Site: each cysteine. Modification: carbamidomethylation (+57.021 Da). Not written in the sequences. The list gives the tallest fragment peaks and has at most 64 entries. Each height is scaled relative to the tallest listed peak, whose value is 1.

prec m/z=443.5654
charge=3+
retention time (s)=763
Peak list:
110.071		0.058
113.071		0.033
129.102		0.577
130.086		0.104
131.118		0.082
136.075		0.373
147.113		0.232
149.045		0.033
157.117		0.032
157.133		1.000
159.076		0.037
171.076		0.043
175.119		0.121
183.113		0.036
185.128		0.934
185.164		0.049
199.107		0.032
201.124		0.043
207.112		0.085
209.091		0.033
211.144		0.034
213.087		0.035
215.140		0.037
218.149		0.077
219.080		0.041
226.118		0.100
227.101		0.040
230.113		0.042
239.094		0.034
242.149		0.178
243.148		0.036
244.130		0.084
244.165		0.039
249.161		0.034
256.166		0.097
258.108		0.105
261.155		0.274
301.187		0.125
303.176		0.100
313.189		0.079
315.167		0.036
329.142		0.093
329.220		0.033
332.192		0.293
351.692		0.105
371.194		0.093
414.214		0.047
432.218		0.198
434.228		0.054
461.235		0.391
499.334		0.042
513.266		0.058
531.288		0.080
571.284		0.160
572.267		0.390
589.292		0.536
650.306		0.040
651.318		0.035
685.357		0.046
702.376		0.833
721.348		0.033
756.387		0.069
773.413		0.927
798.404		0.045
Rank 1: KVTPENEVEAGR
How sure: good
Modified residues: none
Chemical formula: C55H93N17O21
Error: +0.9 ppm
Bonds covered: 5 of 11
Neutral mass: 1327.674 Da
Order not fixed by the main ion series: K1-T3, P4-E7, A10-G11
Matched peaks: {"175.119": "y1", "211.144": "b2-NH3", "303.176": "y3", "329.220": "b3", "414.214": "y4-H2O", "432.218": "y4", "531.288": "y5", "798.404": "b7"}

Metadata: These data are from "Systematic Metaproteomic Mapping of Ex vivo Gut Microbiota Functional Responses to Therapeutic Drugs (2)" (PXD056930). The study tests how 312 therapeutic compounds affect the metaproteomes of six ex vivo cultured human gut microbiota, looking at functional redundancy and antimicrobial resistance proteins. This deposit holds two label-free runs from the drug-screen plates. Conditions of this sample: organism: human gut metagenome; material: feces (ex vivo cultured gut microbiota). Proteolytic enzyme: trypsin. The measurements used Orbitrap Exploris 480 as the mass spectrometer and HCD for fragmentation.